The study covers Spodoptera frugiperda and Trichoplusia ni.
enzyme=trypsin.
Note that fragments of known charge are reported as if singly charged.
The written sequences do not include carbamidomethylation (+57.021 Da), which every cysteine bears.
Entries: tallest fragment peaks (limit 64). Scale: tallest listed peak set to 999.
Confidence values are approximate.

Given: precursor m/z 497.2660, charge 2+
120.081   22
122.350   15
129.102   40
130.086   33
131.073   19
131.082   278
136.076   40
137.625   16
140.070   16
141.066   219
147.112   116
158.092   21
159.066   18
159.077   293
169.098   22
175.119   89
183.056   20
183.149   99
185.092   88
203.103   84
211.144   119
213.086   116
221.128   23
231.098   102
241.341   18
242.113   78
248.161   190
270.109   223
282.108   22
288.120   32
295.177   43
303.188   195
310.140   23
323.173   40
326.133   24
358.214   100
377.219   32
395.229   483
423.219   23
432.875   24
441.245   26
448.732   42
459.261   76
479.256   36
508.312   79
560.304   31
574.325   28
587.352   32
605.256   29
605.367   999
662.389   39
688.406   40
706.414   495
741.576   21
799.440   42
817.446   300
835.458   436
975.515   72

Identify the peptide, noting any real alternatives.
GTETPIFTK
ID confidence: 99%
Lower-ranked matches: n/a

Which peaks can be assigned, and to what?
147.112: y1; 248.161: y2; 395.229: y3; 508.312: y4; 605.367: y5; 303.188: y5^2; 706.414: y6; 835.458: y7; 159.077: b2; 288.120: b3; 129.102: y1-H2O; 130.086: y1-NH3; 377.219: y3-H2O; 587.352: y5-H2O; 688.406: y6-H2O; 817.446: y7-H2O; 141.066: b2-H2O; 270.109: b3-H2O; 131.082: a2; 183.149: PI-CO internal; 203.103: TE-CO internal; 211.144: PI internal; 213.086: TE-H2O internal; 231.098: TE internal; 358.214: PIF internal; 459.261: TPIF internal; 120.081: immonium F

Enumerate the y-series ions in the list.
y1, y2, y3, y4, y5, y6 and y7.

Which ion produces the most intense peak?
For m/z 605.367, the assignment is y5: the last 5 residues (PIFTK), charge 1+.

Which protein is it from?
DNA polymerase epsilon catalytic subunit (LOC113505019, A0A7E5WSR5, Trichoplusia ni), residues 252 to 260.